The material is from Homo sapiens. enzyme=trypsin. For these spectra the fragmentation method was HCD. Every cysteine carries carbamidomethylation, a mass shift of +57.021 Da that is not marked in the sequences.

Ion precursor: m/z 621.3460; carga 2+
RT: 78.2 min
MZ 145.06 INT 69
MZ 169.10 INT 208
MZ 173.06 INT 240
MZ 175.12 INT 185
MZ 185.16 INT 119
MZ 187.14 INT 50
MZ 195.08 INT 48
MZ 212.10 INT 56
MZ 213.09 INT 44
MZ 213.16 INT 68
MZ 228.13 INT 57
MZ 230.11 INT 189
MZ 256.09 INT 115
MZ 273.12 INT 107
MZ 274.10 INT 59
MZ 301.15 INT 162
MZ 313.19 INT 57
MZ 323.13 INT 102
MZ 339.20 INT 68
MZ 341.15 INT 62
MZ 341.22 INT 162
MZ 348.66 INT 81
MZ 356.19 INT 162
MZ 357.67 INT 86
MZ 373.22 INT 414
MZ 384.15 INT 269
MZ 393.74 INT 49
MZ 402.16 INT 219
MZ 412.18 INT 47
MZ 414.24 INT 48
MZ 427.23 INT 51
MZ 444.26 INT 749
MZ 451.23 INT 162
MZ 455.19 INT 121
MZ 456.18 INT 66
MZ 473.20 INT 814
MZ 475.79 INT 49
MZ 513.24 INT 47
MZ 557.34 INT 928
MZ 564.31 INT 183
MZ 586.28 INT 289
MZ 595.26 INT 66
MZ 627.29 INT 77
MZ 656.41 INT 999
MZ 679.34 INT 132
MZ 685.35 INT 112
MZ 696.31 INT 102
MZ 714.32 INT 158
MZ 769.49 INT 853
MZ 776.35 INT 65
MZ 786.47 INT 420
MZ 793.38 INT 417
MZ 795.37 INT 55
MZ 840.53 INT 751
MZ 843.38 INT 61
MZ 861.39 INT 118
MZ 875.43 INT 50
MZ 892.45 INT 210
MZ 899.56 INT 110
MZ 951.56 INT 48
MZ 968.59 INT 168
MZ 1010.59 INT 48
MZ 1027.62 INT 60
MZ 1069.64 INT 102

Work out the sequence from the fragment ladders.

Precursor: m/z 621.3460; charge: 2+; neutral mass: 1240.677 Da.

From a start of water plus a proton (19.018), the y ions read from the C-terminal end:
y1 175.12: +156.10 = R
y3 373.22: +198.10 = tentatively P + T, order unknown
y4 444.26: +71.04 = A
y5 557.34: +113.08 = L/I
y6 656.41: +99.07 = V
y7 769.49: +113.08 = L/I
y8 840.53: +71.04 = A
y9 968.59: +128.06 = Q
y10 1069.64: +101.05 = T
MH+ minus the last y ion: 172.04 = tentatively D + G, order unknown

The b ions, taken from the N-terminus, build up from a proton (1.007):
b? 173.06: +172.05 = tentatively D + G, order unknown
b? 274.10: +101.04 = T
b? 402.16: +128.06 = Q
b? 473.20: +71.04 = A
b? 586.28: +113.08 = L/I
b? 685.35: +99.07 = V

Result: [gap 172.05]TQALVLA[gap 198.10]R, incomplete where a mass is shown. Read L as L or I.

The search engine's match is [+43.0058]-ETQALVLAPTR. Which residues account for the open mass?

172.05: [+43.0058]-E, 172.048 by calculation
198.10: PT, 198.100 by calculation
Calculated mass 1240.678 Da; observed 1240.677 Da.

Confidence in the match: 0.99
Marked peaks: 175.12 y1, 373.22 y3, 444.26 y4, 557.34 y5, 656.41 y6, 769.49 y7, 840.53 y8, 968.59 y9, 1069.64 y10, 173.06 b1, 274.10 b2, 402.16 b3, 473.20 b4, 586.28 b5, 685.35 b6, 356.19 y3-NH3, 427.23 y4-NH3, 951.56 y9-NH3, 475.79 y9-H2O 2+, 256.09 b2-H2O, 384.15 b3-H2O, 455.19 b4-H2O, 145.06 a1, 169.10 internal AP, 185.16 internal LV-CO, 212.10 internal TQ-H2O, 213.16 internal LV, 230.11 internal TQ, 301.15 internal TQA, 313.19 internal QAL, 414.24 internal TQAL